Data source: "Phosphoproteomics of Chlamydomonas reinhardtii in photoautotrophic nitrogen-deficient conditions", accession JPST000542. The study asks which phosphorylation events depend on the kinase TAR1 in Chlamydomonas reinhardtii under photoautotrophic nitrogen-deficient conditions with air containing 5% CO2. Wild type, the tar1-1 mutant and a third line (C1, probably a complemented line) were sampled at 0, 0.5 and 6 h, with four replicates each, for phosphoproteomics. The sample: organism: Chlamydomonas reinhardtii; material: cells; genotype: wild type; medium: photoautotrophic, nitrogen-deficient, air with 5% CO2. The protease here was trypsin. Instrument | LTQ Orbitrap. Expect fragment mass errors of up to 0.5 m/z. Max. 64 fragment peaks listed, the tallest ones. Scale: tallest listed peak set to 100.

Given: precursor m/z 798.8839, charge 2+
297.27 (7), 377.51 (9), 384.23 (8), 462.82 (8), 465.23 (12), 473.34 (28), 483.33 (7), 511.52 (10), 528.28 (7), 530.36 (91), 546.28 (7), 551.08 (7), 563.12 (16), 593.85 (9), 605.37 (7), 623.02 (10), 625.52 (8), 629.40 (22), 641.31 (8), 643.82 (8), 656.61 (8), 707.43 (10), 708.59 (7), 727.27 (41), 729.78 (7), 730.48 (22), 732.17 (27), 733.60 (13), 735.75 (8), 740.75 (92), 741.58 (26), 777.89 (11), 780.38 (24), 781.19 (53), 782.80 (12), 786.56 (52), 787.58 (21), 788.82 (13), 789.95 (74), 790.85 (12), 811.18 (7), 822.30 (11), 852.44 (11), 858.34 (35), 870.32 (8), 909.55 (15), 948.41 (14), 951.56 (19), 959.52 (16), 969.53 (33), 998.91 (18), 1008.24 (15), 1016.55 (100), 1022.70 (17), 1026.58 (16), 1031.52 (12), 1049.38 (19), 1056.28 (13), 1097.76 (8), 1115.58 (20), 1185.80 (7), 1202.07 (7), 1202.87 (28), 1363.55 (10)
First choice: NS[Phospho]LSVGTGATVGPAASK, probability 70% or NSLS[Phospho]VGTGATVGPAASK, probability 25%
Too few site-determining ions to place the modification firmly.
Neutral mass: 1595.753 Da
Annotated peaks (top candidate):
ion	m/z
y5	473.34
y6 +G	530.36
y7 +V	629.40
y8 +T	730.48
y10 +GA	858.34
y11 +T	959.52
y12 +G	1016.55
y13 +V	1115.58
b15	1363.55
y13-H2O	1097.76
y14-NH3	1185.80
b3-H3PO4	297.27
b4-H3PO4	384.23
b4-NH3	465.23
b5-H3PO4	483.33
b7-H3PO4	641.31
b10-H3PO4	870.32
b11-H3PO4	969.53
b12-H3PO4	1026.58
precursor-H2O++	789.95